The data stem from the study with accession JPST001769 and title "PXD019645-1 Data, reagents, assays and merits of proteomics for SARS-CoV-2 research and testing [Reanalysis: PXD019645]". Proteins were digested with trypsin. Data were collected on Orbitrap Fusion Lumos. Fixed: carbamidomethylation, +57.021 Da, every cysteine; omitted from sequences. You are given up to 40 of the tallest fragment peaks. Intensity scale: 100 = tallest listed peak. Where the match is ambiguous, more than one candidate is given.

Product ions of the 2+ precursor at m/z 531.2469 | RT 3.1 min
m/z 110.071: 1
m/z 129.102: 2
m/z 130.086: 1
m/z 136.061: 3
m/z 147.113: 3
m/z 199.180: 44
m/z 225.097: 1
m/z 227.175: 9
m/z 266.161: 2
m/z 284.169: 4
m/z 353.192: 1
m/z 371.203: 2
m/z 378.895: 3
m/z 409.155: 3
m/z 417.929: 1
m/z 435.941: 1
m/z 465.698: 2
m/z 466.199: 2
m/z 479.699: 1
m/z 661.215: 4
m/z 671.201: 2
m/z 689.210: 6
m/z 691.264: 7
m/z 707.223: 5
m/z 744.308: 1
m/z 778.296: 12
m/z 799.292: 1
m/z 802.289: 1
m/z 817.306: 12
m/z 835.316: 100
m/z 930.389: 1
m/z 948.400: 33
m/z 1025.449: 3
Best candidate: LLGSCCSHK
Assignment confidence: very strong
Not ruled out: none found
Modifications: only the fixed ones | Calculated monoisotopic mass: 1060.4794 Da | Mass error: -0.1 ppm | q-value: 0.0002 | Precursor neutral mass: 1060.479 Da | Stretches of unproven order: none
Peak labels: 110.071 (immonium H), 129.102 (y1-H2O), 130.086 (y1-NH3), 147.113 (y1), 199.180 (a2), 225.097 (int. SH), 227.175 (b2), 266.161 (y2-H2O), 284.169 (y2), 353.192 (y3-H2O), 371.203 (y3), 409.155 (y7-H2O++), 465.698 (y8-H2O++), 466.199 (y8-H2O++ isotope), 691.264 (y5), 778.296 (y6), 817.306 (y7-H2O), 835.316 (y7), 930.389 (y8-H2O), 948.400 (y8)